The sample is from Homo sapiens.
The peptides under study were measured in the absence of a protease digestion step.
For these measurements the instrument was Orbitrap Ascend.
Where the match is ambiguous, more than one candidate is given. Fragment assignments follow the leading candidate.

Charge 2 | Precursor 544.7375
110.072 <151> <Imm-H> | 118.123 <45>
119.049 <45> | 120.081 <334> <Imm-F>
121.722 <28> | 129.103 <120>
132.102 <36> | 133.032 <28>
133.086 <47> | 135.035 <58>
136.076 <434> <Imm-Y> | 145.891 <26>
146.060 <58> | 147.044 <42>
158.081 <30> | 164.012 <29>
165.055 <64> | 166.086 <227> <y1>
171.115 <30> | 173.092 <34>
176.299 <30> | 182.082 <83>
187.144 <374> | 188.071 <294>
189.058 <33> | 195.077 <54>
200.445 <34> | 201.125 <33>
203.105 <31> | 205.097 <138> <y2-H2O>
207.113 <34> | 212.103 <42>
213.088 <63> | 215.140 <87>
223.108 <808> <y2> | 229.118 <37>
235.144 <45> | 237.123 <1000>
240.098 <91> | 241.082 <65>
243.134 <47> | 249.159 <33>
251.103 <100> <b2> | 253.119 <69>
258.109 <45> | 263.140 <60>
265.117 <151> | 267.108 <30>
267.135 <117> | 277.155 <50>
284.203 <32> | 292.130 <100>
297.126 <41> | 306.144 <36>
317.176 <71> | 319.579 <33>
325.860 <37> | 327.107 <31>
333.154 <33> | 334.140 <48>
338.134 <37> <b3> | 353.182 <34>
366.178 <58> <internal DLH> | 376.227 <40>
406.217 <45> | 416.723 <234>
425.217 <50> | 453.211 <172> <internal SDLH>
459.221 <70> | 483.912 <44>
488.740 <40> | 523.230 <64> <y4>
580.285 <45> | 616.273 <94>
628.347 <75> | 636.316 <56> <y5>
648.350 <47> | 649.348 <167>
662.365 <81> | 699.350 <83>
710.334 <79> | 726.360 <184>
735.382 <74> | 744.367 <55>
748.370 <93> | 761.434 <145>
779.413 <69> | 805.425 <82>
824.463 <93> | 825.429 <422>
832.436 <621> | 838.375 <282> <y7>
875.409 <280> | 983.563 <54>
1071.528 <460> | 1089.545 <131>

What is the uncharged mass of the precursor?
Computed: 1087.460 Da. Method: (m/z − 1.00728) × 2.

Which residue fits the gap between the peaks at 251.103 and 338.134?
A residue mass of 87.032, that of serine (S), matches the observed gap of 87.031.

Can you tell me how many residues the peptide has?
9 amino acid residues.

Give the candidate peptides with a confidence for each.
SYSDLHYGF
Match confidence: high, 99%
Next best: n/a